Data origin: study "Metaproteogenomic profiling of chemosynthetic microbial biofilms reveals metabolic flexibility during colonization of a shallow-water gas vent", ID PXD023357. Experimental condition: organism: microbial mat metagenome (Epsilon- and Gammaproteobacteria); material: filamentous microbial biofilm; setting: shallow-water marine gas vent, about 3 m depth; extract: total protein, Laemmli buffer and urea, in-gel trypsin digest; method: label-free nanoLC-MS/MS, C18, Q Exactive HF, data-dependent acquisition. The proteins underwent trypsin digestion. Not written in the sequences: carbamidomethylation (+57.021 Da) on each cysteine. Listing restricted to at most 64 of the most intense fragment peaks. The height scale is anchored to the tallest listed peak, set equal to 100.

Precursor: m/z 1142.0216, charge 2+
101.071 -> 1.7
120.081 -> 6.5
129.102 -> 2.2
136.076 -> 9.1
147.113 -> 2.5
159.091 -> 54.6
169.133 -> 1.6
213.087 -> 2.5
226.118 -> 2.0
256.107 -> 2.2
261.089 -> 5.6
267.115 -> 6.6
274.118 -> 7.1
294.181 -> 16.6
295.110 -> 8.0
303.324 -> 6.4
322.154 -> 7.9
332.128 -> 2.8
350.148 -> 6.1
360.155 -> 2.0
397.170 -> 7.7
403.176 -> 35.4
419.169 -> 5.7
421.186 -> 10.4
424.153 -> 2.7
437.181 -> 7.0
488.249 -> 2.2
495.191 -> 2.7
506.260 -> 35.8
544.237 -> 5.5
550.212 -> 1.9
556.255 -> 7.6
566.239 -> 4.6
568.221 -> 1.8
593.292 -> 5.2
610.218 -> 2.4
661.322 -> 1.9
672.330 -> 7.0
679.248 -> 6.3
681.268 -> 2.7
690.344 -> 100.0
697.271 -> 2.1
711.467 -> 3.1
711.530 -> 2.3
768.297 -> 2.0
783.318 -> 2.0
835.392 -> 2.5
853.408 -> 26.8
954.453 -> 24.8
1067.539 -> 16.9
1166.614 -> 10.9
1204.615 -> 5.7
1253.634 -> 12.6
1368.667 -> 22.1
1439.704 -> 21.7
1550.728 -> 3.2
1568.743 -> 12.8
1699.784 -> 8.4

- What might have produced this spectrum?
  1. FSWYMEAN[Deamidated]SVITYPSPDFK (near certain, 99%)

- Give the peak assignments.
  y1 147.113 | y2 294.181 | y4 506.260 | y5 593.292 | y6 690.344 | y7 853.408 | y8 954.453 | y9 1067.539 | y10 1166.614 | y11 1253.634 | y12 1368.667 | y13 1439.704 | y14 1568.743 | y15 1699.784 | b3 421.186 | y1-H2O 129.102 | y4-H2O 488.249 | y6-H2O 672.330 | y7-H2O 835.392 | y14-H2O 1550.728 | b3-H2O 403.176 | b4-H2O 566.239 | int(PD) 213.087 | int(SW-H2O) 256.107 | int(ME) 261.089 | int(YM-CO) 267.115 | int(SW) 274.118 | int(YM) 295.110 | int(WY-CO) 322.154 | int(MEA) 332.128 | int(WY) 350.148 | int(PDF) 360.155 | int(PSPD) 397.170 | int(SWY-H2O) 419.169 | int(YME) 424.153 | int(SWY) 437.181 | int(YMEA) 495.191 | int(PSPDF) 544.237 | int(SWYM) 568.221 | F immonium 120.081 | Y immonium 136.076 | W immonium 159.091

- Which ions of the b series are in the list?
  b3.

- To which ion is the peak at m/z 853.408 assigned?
  m/z 853.408, ion y7, the last 7 residues (YPSPDFK), charge 1+.

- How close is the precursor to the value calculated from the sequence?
  Calc. m/z 1142.0194, error +2.0 ppm.